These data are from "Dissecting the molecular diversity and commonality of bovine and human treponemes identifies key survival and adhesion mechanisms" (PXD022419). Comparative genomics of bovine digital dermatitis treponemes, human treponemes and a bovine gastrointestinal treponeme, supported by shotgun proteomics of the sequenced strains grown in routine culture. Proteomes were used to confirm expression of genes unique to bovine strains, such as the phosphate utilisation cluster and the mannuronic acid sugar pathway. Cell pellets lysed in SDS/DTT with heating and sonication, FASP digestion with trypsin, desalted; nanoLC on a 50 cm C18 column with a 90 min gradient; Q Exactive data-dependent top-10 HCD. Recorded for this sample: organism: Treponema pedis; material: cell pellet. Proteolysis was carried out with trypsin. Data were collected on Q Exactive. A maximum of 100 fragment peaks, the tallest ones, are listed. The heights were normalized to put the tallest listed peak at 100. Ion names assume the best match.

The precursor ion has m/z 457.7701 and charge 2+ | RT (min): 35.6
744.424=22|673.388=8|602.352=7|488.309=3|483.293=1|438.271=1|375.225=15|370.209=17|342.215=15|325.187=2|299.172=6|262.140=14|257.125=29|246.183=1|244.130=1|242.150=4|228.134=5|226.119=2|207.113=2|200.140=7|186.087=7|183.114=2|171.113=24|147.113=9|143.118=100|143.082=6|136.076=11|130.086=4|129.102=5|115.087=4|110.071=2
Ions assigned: a2 at 143.118, int(AAN) at 257.125, b2 at 171.113, y7 at 744.424, int(IAAN) at 370.209, y3 at 375.225, y2 at 262.140, y1 at 147.113, y6 at 673.388, int(AN) at 186.087, int(NI-CO) at 200.140, y5 at 602.352, int(ANI) at 299.172, int(AA) at 143.082, y1-H2O at 129.102, int(NI) at 228.134, int(AA-CO) at 115.087, b3 at 242.150, y1-NH3 at 130.086, y4 at 488.309, y2-H2O at 244.130
Assignment: GIAANIIDK (very high)
PTMs: none
Theoretical neutral mass: 913.5233 Da
Explained intensity: 88%
Protein: Pyruvate ferredoxin/flavodoxin oxidoreductase (TPE_0803, S6A867)
Residues: 909-917
Precursor neutral mass: 913.526 Da
Order not shown by the fragments: G1-I2